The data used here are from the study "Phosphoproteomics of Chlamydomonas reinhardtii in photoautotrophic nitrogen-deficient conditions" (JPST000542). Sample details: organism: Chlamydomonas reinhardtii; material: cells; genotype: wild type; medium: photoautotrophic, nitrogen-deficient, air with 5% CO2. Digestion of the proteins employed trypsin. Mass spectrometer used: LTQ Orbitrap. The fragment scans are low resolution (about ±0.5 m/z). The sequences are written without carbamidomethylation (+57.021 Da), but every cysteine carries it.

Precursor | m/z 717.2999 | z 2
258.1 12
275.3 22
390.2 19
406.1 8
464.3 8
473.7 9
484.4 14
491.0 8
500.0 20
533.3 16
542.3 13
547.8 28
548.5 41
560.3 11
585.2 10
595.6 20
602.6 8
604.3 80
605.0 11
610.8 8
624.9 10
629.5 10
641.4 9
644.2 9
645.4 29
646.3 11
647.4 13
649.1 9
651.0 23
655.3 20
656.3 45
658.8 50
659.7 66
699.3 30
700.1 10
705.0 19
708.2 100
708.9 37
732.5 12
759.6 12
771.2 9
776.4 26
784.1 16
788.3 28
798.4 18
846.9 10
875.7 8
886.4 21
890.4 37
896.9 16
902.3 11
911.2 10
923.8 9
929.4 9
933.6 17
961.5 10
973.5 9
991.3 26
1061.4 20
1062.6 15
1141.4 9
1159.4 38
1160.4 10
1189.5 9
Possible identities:
- AGS[+79.9663]FTNLDGTDQK - 0.98
Modifications: phosphorylation on S3 | Theoretical neutral mass: 1432.5872 Da | Cleavages seen: 5 of 12 | Order taken from the database: A1-T5, L7-D8, G9-T10, Q12-K13
Assigned peaks:
m/z 275.3: y2
m/z 390.2: y3
m/z 548.5: y5
m/z 560.3: b6-H3PO4
m/z 604.3: y11-H3PO4²⁺
m/z 708.2: prec-H2O²⁺
m/z 776.4: y7
m/z 788.3: b8-H3PO4
m/z 886.4: b8
m/z 890.4: y8
m/z 973.5: y9-H2O
m/z 1061.4: b11-H3PO4
m/z 1062.6: b11-H3PO4 iso1
m/z 1141.4: b11-H2O
m/z 1159.4: b11
m/z 1160.4: b11 iso1
m/z 1189.5: b12-H3PO4